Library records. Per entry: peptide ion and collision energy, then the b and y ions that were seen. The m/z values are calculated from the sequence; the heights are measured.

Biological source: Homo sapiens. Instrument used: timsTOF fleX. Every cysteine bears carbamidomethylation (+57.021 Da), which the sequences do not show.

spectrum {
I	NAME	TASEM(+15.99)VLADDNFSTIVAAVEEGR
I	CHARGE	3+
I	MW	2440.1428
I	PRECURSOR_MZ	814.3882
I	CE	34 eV
[361.183,32] (y3), [415.722,24] (y8++), [472.264,40] (y9++), [490.226,54] (y4), [536.202,22] (b5),
[589.294,49] (y5), [635.271,27] (b6), [639.838,32] (y12++), [660.331,52] (y6), [696.859,17] (y13++),
[731.368,52] (y7), [748.355,20] (b7), [811.886,44] (y15++), [819.392,21] (b8), [830.437,100] (y8),
[847.405,28] (y16++), [903.947,30] (y17++), [934.419,18] (b9), [943.521,37] (y9), [953.481,25] (y18++),
[1026.999,28] (y19++), [1044.568,23] (y10), [1049.446,13] (b10), [1131.600,40] (y11), [1163.489,20] (b11),
[1310.557,5] (b12), [1397.589,19] (b13), [1498.637,17] (b14)
}

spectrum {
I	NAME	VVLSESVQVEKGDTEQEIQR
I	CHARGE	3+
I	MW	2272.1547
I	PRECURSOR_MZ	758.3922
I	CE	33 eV
[312.228,50] (b3), [416.262,63] (y3), [528.303,44] (b5), [602.302,67] (y10++), [615.335,71] (b6),
[628.348,42] (b12++), [666.823,43] (y11++), [673.363,41] (y5), [716.357,71] (y12++), [780.387,81] (y13++),
[802.405,15] (y6), [829.921,35] (y14++), [842.462,22] (b8), [873.437,39] (y15++), [903.453,20] (y7),
[929.457,44] (b17++), [937.958,52] (y16++), [981.474,100] (y17++), [1018.480,27] (y8), [1038.016,98] (y18++),
[1075.501,17] (y9), [1087.550,37] (y19++), [1203.596,24] (y10)
}

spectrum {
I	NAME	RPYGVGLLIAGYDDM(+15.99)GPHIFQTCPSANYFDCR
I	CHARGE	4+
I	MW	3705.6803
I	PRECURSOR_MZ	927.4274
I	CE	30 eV
[428.756,71] (b8++), [450.177,11] (y3), [485.298,60] (b9++), [520.816,92] (b10++), [549.327,83] (b11++),
[565.240,86] (y9++), [597.245,49] (y4), [630.336,55] (b6), [630.859,64] (b12++), [688.372,100] (b13++),
[743.420,28] (b7), [745.886,83] (b14++), [760.308,62] (y5), [819.403,69] (b15++), [856.504,23] (b8),
[874.351,26] (y6), [945.388,11] (y7), [969.588,11] (b9), [1021.512,61] (b19++), [1032.420,54] (y8),
[1035.451,29] (y17++), [1040.625,25] (b10), [1129.473,75] (y9), [1159.075,67] (b21++), [1209.599,26] (b22++),
[1260.710,33] (b12), [1289.615,48] (b23++), [1305.528,28] (y21++), [1334.038,55] (y22++), [1381.657,45] (b25++)
}

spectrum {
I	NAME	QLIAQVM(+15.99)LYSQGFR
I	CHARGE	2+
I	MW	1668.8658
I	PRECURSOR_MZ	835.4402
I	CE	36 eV
[355.234,70] (b3), [379.209,39] (y3), [426.271,97] (b4), [507.267,16] (y4), [554.330,53] (b5),
[594.299,100] (y5), [653.398,53] (b6), [757.363,38] (y6), [800.433,50] (b7), [870.447,21] (y7),
[913.518,30] (b8), [1017.482,16] (y8), [1076.581,20] (b9), [1116.551,42] (y9), [1244.609,27] (y10),
[1315.646,6] (y11), [1428.730,17] (y12), [1495.761,27] (b13)
}

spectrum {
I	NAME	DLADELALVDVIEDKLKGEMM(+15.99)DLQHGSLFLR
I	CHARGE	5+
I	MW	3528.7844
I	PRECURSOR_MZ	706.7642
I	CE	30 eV
[229.118,46] (b2), [415.182,26] (b4), [415.238,34] (y7++), [435.271,35] (y3), [535.809,35] (y9++),
[544.225,36] (b5), [635.388,47] (y5), [657.309,44] (b6), [666.840,6] (y11++), [692.409,40] (y6),
[728.346,30] (b7), [732.360,100] (y12++), [825.392,38] (y14++), [829.468,28] (y7), [841.430,37] (b8),
[889.440,37] (y15++), [945.982,33] (y16++), [957.526,13] (y8), [969.525,19] (b18++), [1067.543,20] (y18++),
[1070.611,7] (y9), [1132.064,44] (y19++), [1185.637,5] (y10), [1188.606,39] (y20++), [1230.598,27] (b22++),
[1287.140,31] (b23++), [1345.188,47] (y23++)
}

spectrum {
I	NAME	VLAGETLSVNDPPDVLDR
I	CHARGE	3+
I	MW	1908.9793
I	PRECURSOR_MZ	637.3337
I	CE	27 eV
[290.146,8] (y2), [357.693,48] (y6++), [403.230,39] (y3), [406.219,39] (y7++), [470.261,29] (b5),
[502.298,22] (y4), [571.309,26] (b6), [613.804,30] (y11++), [617.325,22] (y5), [684.393,32] (b7),
[714.378,40] (y6), [720.870,20] (y13++), [771.425,26] (b8), [811.431,53] (y7), [849.421,100] (y16++),
[870.493,13] (b9), [905.963,29] (y17++), [926.458,24] (y8), [984.536,19] (b10), [1040.501,26] (y9),
[1099.563,15] (b11), [1139.569,17] (y10), [1226.601,19] (y11)
}

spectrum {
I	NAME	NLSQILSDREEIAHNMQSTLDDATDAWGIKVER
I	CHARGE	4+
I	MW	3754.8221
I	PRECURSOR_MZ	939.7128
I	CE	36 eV
[351.219,10] (y6++), [531.325,40] (y4), [556.309,26] (b5), [701.430,35] (y6), [860.934,100] (b15++),
[871.452,84] (b8), [887.510,40] (y7), [1034.000,48] (b18++), [1073.574,58] (y9)
}

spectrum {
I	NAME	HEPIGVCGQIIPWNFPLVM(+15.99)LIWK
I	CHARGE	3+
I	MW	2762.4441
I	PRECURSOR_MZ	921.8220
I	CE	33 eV
[333.192,10] (y2), [425.697,21] (b8++), [446.276,11] (y3), [477.246,9] (b4), [489.727,24] (b9++),
[508.304,6] (y8++), [546.269,20] (b10++), [559.360,5] (y4), [581.838,18] (y9++), [602.811,22] (b11++),
[633.336,21] (b6), [638.860,15] (y10++), [651.337,16] (b12++), [706.396,2] (y5), [744.377,14] (b13++),
[780.426,100] (y12++), [793.366,10] (b7), [801.398,16] (b14++), [805.464,9] (y6), [836.968,16] (y13++),
[850.388,11] (b8), [874.932,36] (b15++), [893.510,11] (y14++), [918.548,4] (y7), [923.459,10] (b16++),
[978.446,21] (b9), [1015.601,21] (y8), [1029.535,10] (b18++), [1066.065,10] (y17++), [1091.530,21] (b10),
[1103.053,13] (b19++), [1162.669,10] (y9), [1204.614,18] (b11), [1216.137,6] (b21++), [1249.179,2] (y21++),
[1276.712,10] (y10), [1309.177,11] (b22++), [1462.792,2] (y11), [1559.844,10] (y12)
}

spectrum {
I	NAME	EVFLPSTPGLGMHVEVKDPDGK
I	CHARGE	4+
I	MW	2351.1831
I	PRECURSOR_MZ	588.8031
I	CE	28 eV
[229.118,15] (b2), [319.161,51] (y3), [330.172,9] (y6++), [376.187,56] (b3), [379.706,100] (y7++),
[416.214,50] (y4), [489.271,41] (b4), [531.241,37] (y5), [586.324,33] (b5), [656.322,64] (y12++),
[712.864,37] (y13++), [733.379,35] (b14++), [741.375,51] (y14++), [758.404,25] (y7), [789.901,46] (y15++),
[840.425,43] (y16++), [883.941,23] (y17++), [887.447,16] (y8), [928.477,8] (b9), [932.467,51] (y18++),
[986.515,26] (y9)
}

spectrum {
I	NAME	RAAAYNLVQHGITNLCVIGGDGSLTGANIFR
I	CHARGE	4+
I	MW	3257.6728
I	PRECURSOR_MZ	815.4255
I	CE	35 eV
[322.187,29] (y2), [389.714,61] (y7++), [435.271,31] (y3), [518.283,43] (y10++), [549.314,25] (y4),
[562.802,25] (b10++), [591.312,28] (b11++), [620.352,50] (y5), [632.818,31] (y13++), [647.326,28] (b6),
[647.854,55] (b12++), [677.373,68] (y6), [689.360,57] (y14++), [698.378,36] (b13++), [755.400,23] (b14++),
[760.410,30] (b7), [778.421,100] (y7), [811.942,39] (b15++), [859.478,16] (b8), [875.451,49] (y17++),
[891.505,36] (y8), [891.957,43] (b16++), [932.473,17] (y18++), [941.491,48] (b17++), [978.537,46] (y9),
[987.537,24] (b9), [998.033,29] (b18++), [1026.544,72] (b19++), [1035.558,13] (y10), [1055.055,39] (b20++),
[1124.596,21] (b10), [1136.579,34] (y22++), [1141.079,35] (b22++), [1150.585,6] (y11), [1184.595,46] (b23++),
[1200.608,12] (y23++), [1207.607,25] (y12), [1241.137,24] (b24++), [1264.628,28] (y13), [1377.712,23] (y14)
}

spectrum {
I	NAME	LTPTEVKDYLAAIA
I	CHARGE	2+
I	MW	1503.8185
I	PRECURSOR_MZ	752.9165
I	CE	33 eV
[274.176,16] (y3), [345.213,41] (y4), [413.239,38] (b4), [542.282,29] (b5), [621.361,42] (y6),
[641.350,100] (b6), [864.483,41] (y8), [884.472,14] (b8), [963.551,45] (y9), [1047.536,56] (b9),
[1092.594,35] (y10), [1160.620,33] (b10), [1193.641,15] (y11), [1231.657,11] (b11), [1290.694,7] (y12),
[1302.694,53] (b12)
}

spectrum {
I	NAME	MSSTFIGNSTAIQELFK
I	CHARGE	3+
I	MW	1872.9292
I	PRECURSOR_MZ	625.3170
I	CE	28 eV
[407.265,18] (y3), [554.228,93] (b5), [604.320,93] (y11++), [664.366,54] (y5), [667.312,54] (b6),
[724.333,16] (b7), [777.451,100] (y6), [848.488,96] (y7), [949.535,80] (y8), [1207.632,16] (y11)
}

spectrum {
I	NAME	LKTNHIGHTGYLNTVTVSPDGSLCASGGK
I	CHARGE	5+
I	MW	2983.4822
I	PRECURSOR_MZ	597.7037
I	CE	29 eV
[579.255,73] (y6), [668.314,52] (y14++), [692.340,22] (y7), [725.383,100] (b13++), [775.907,60] (b14++),
[779.372,21] (y8), [925.500,69] (b17++)
}

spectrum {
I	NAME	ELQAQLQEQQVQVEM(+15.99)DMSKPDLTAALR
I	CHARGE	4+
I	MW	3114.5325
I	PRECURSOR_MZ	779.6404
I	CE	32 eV
[359.240,10] (y3), [371.193,60] (b3), [442.230,38] (b4), [531.325,75] (y5), [570.288,38] (b5),
[601.832,46] (y11++), [644.409,100] (y6), [659.345,47] (y12++), [683.372,52] (b6), [732.863,85] (y13++),
[759.436,69] (y7), [797.384,62] (y14++), [811.431,72] (b7), [846.918,81] (y15++), [856.489,42] (y8),
[910.948,96] (y16++), [940.473,81] (b8), [960.482,98] (y17++), [1024.511,94] (y18++), [1068.532,28] (b9),
[1071.616,11] (y10), [1088.541,100] (y19++), [1153.062,66] (y20++), [1196.591,81] (b10)
}